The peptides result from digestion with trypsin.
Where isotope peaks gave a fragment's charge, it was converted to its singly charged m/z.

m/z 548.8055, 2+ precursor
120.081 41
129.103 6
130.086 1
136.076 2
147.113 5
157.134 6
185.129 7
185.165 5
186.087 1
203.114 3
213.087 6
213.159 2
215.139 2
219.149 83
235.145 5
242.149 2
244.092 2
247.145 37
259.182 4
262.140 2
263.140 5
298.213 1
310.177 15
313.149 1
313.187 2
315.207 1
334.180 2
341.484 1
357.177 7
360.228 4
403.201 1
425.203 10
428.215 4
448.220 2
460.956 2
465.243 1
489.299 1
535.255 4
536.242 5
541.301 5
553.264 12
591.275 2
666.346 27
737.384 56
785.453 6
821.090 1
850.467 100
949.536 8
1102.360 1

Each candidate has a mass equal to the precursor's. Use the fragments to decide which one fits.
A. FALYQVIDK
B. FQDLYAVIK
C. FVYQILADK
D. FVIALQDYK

Which one? D, FVIALQDYK. The b and y ions that match come to 3 for A, 2 for B, 5 for C and 10 for D.

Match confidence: near certain
Ion assignments: immonium F at 120.08; y1-H2O at 129.10; y1-NH3 at 130.09; immonium Y at 136.08; y1 at 147.11; int(IA-CO) at 157.13; int(IA) at 185.13; int(VI-CO) at 185.17; int(VI) at 213.16; a2 at 219.15; int(LQ) at 242.15; int(QD) at 244.09; b2 at 247.15; int(IAL) at 298.21; y2 at 310.18; int(ALQ) at 313.19; int(LQD) at 357.18; b3 at 360.23; y3 at 425.20; int(ALQD) at 428.22; y4-H2O at 535.26; y4 at 553.26; y5 at 666.35; y6 at 737.38; y7 at 850.47; y8 at 949.54